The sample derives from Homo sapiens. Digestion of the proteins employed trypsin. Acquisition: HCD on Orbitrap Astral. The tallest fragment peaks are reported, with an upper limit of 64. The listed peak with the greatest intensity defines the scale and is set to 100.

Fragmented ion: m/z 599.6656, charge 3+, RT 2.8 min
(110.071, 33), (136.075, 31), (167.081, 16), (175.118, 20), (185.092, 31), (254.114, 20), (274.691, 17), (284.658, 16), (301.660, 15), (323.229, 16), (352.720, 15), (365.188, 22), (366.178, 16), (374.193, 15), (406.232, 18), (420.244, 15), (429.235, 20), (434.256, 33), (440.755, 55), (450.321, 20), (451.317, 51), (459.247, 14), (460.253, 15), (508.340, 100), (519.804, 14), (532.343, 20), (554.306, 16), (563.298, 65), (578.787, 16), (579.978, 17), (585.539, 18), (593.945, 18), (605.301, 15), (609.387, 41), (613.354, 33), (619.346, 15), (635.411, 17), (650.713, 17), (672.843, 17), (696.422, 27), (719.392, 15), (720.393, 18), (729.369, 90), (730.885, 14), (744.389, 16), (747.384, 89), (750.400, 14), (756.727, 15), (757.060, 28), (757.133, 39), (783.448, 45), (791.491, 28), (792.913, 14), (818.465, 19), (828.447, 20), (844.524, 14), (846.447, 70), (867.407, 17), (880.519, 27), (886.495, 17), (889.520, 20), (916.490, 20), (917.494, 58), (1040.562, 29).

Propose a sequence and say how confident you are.
(tmtpro)-EEPSVAPSSTGK(tmtpro)
Certainty: firm

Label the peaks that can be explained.
167.08 (internal-PS-18), 185.09 (internal-PS), 434.26 (b1), 440.76 (y6^2+), 451.32 (y1), 508.34 (y2), 563.30 (b2), 609.39 (y3), 696.42 (y4), 719.39 (a4), 729.37 (b4-18), 747.38 (b4), 783.45 (y5), 828.45 (b5-18), 846.45 (b5), 880.52 (y6), 917.49 (b6)

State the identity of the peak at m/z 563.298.
m/z 563.298, ion b2, the first 2 residues (EE), charge 1+.

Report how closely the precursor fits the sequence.
Using the theoretical m/z of 599.6677, one obtains an error of -3.5 ppm.

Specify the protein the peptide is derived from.
NADH dehydrogenase [ubiquinone] 1 alpha subcomplex assembly factor 2 (NDUFAF2, Q8N183), residues 141 to 152.